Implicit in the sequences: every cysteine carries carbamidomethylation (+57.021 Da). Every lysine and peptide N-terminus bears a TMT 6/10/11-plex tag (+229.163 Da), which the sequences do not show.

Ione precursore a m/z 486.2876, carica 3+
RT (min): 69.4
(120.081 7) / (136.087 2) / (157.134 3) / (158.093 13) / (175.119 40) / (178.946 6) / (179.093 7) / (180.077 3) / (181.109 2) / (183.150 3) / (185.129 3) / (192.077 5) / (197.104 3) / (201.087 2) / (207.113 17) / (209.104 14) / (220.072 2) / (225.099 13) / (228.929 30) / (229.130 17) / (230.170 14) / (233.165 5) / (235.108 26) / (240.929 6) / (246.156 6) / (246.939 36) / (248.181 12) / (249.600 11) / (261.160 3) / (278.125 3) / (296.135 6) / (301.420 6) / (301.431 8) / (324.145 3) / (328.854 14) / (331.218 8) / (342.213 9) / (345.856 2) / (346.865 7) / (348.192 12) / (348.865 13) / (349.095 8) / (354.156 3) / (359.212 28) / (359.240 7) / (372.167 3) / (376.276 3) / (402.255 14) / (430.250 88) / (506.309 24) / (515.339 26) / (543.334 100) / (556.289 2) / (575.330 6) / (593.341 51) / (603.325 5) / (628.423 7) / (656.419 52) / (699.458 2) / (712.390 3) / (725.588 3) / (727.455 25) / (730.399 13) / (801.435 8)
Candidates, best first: {"EALLAHSFLAR": "99%"}
Mods: only the fixed ones
Molecular formula: C64[13C]4H110N17[15N]O17
Monoisotopic mass: 1455.8401 Da
Backbone bonds with an ion: 10 of 10
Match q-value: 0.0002
From protein: Transmembrane protein 143 (Tmem143, Q8VD26)
Residues: 365-375
Organism: Mus musculus
Measured neutral mass: 1455.841 Da
Residues whose order the peaks leave open: none
Assignments: imm(F) (120.081) | internal AL-CO (157.134) | y1-NH3 (158.093) | y1 (175.119) | internal AH-CO (181.109) | internal AL (185.129) | internal HS-CO (197.104) | internal SF-CO (207.113) | internal AH (209.104) | internal HS (225.099) | y2-NH3 (229.130) | whole tag (230.170) | internal FL-CO (233.165) | internal SF (235.108) | y2 (246.156) | internal FL (261.160) | internal AHS-H2O (278.125) | internal AHS (296.135) | a1 (331.218) | y3-NH3 (342.213) | internal SFL (348.192) | internal HSF-H2O (354.156) | b1 (359.212) | y3 (359.240) | internal HSF (372.167) | a2 (402.255) | b2 (430.250) | y4 (506.309) | a3 (515.339) | b3 (543.334) | y5-H2O (575.330) | y5 (593.341) | a4 (628.423) | b4 (656.419) | a5 (699.458) | y6-H2O (712.390) | b5 (727.455) | y6 (730.399) | y7 (801.435)

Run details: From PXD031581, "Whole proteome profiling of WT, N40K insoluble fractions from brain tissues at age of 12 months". This one is from Mus musculus. Experimental condition: run type: fraction series; material: hippocampus; time: 12 months of age; extract: RIPA-insoluble fraction (8 M urea, 2% SDS); tmt mix: wild type and N40K transgenic; fraction: 25. Enzyme: trypsin. Data were collected with HCD fragmentation on Q Exactive HF.